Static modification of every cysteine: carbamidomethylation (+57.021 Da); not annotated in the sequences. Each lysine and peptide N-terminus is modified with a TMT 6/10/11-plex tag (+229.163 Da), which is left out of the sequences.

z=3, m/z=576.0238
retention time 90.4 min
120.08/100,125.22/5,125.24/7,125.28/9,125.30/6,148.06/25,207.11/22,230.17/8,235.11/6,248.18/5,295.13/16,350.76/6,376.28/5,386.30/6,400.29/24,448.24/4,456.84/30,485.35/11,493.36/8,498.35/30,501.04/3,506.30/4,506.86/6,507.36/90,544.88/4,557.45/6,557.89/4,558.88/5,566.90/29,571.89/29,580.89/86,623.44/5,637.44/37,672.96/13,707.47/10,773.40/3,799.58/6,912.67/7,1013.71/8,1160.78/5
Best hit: KLVLTFLASFE
How sure: confident
Lower-ranked matches: none found
Modifications: only the fixed ones
Formula: C78[13C]8H138N14[15N]2O20
Calculated monoisotopic mass: 1725.0482 Da
Precursor error: +0.8 ppm
Explained intensity: 80%
Protein's organism: Gadus morhua
Residues whose order the peaks leave open: K1-L2
Peaks accounted for: 120.08 = imm F, 148.06 = y1, 207.11 = internal SF-CO, 230.17 = intact tag, 235.11 = internal SF, 295.13 = y2, 350.76 = b2 2+, 400.29 = b3 2+, 456.84 = b4 2+, 498.35 = b5-H2O 2+, 507.36 = b5 2+, 571.89 = b6-H2O 2+, 580.89 = b6 2+, 637.44 = b7 2+, 672.96 = b8 2+, 707.47 = b9-H2O 2+, 799.58 = b3, 912.67 = b4, 1013.71 = b5, 1160.78 = b6

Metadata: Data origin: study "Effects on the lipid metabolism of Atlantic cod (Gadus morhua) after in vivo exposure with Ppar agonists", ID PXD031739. The specimen is from Gadus morhua. Sample conditions: material: liver. Cleaved with trypsin. Acquisition details: instrument Q Exactive, fragmentation HCD.